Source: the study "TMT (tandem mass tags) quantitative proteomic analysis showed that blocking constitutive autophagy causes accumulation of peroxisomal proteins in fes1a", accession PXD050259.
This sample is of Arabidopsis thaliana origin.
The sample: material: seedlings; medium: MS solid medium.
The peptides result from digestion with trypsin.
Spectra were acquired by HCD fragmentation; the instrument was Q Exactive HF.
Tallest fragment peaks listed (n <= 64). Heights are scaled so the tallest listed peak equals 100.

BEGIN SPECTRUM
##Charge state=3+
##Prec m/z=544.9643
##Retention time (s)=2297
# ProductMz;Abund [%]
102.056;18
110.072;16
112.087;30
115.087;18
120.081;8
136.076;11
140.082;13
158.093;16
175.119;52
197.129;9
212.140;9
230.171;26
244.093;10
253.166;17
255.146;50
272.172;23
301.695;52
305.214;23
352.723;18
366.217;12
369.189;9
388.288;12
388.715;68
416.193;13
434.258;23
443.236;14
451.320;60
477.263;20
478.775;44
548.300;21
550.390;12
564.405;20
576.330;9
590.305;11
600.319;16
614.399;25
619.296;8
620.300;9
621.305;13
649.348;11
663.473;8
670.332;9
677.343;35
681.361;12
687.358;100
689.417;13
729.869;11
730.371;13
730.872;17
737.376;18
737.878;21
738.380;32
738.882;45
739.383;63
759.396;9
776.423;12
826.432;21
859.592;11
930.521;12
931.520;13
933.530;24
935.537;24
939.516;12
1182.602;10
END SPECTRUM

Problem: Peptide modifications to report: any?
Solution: Yes, list a TMTpro tag on the N-terminus.

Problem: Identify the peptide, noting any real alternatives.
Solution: (tmtpro)-ENEIRPFGNPR (99%)

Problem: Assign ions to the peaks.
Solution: {"102.06": "Imm-E", "112.09": "Imm-R-NH3", "120.08": "Imm-F", "158.09": "y1-NH3", "175.12": "y1", "255.15": "y2-NH3", "272.17": "y2", "305.21": "tag ion", "369.19": "y3-NH3", "416.19": "int(PFGN)", "434.26": "b1", "443.24": "y4", "478.78": "y8 2+", "548.30": "b2", "590.31": "y5", "600.32": "y10 2+", "649.35": "a3", "670.33": "y6-NH3", "677.34": "b3", "681.36": "b9 2+", "687.36": "y6", "826.43": "y7-NH3", "939.52": "y8-NH3", "1182.60": "y10-NH3"}

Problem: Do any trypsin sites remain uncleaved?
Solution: Zero missed sites.

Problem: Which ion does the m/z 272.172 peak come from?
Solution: For m/z 272.172, the assignment is y2: the last 2 residues (PR), charge 1+.

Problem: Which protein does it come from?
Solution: Ferredoxin-dependent glutamate synthase 1, chloroplastic/mitochondrial (GLU1, Q9ZNZ7), residues 366 to 376; it is shared, with other genes numbering 3.

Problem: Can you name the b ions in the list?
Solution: b1, b2, b3 and b9.